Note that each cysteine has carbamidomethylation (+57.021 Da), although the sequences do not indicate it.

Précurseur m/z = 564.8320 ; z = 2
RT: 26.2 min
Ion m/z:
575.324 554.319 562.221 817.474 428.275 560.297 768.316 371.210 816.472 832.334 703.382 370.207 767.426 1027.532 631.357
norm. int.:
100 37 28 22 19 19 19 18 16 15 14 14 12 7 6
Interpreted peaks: {"y5": 575.32, "y6": 703.38, "y7": 816.47, "b5": 554.32, "int QLQ": 370.21}
ID: LAQLQPFVGR (90%)
PTMs: none; Monoisotopic mass: 1127.6451 Da; Error: +3.8 ppm; Cleavages seen: 3 of 9

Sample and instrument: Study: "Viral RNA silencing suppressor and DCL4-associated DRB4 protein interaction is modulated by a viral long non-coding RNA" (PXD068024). Derived from Nicotiana benthamiana. Agroinfiltrated leaves; biotin 200 µM for 6 h; RIPA lysis, desalting, streptavidin bead enrichment, on-bead trypsin digestion; nanoElute 2 with timsTOF Pro 2, DDA. Anti-Flag immunoprecipitation runs on Q Exactive Plus. Conditions of this sample: material: leaf; treatment: TurboID-EYFP-p14 (bait); extract: streptavidin enrichment of biotinylated proteins; dose: 200 µM biotin; time: 40 h post-infiltration plus 6 h biotin; method: timsTOF Pro 2, DDA. Protease for the digest: trypsin.